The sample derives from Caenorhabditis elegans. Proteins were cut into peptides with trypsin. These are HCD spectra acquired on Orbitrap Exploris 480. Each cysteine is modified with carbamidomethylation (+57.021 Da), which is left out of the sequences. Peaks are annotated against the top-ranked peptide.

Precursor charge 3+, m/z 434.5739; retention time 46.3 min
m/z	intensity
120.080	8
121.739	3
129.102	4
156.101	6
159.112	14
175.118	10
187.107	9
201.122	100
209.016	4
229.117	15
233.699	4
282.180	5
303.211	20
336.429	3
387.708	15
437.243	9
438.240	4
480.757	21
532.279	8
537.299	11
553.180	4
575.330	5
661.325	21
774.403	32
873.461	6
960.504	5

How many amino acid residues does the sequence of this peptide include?
It contains 11 residues.

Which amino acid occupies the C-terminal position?
R = arginine.

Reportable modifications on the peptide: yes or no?
No modification to report.

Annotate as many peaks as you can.
y(1) = 175.118, y(2) = 303.211, y(4) = 532.279, y(5) = 661.325, y(6) = 774.403, y(6)++ = 387.708, y(7)++ = 437.243, y(8) = 960.504, y(8)++ = 480.757, y(9)++ = 537.299, b(2) = 229.117, a(2) = 201.122, internal SV-CO = 159.112, internal SV = 187.107

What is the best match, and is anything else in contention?
DILSVLENDKR - 99%

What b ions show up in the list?
b2.

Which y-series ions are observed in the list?
y1, y2, y4, y5, y6, y7, y8 and y9.

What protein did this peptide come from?
WW domain-containing protein (tcer-1, Q95PX7), residues 862 to 872.

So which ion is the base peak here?
The peak at m/z 201.122 belongs to a(2), i.e. the first 2 residues (DI), charge 1+, minus CO.